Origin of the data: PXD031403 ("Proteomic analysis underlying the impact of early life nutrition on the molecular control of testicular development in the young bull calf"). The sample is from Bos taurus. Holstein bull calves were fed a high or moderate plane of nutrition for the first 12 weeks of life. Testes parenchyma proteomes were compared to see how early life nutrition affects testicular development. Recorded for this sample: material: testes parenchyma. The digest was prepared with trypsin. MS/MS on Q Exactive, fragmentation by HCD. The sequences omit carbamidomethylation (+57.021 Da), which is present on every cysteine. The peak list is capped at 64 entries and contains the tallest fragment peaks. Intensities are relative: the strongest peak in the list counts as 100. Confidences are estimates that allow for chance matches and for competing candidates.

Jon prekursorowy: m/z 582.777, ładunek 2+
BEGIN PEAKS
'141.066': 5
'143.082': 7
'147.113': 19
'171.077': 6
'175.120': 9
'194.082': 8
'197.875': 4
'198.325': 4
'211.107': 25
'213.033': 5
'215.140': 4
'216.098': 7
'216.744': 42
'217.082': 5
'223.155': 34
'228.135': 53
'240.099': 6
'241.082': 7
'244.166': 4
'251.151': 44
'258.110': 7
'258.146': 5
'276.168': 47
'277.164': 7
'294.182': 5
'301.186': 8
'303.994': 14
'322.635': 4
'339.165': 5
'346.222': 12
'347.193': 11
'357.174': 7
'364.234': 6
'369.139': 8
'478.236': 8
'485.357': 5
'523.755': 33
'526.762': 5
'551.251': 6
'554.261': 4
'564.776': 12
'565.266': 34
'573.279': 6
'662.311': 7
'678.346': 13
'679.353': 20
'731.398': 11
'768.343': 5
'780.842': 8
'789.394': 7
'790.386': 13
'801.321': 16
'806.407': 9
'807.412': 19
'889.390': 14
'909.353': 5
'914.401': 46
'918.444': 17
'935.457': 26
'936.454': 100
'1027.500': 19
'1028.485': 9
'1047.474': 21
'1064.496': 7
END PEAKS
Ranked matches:
#1 HLLSCYDTR	very strong
Matched intensity: 24% | Backbone bonds with an ion: 5 of 8 | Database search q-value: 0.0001
Fragment matches:
175.120: y1 +R
276.168: y2 +T
554.261: y4 +YD
801.321: y6 +SC
914.401: y7 +L
251.151: b2 +HL
364.234: b3 +L
889.390: b7
346.222: b3-H2O
223.155: a2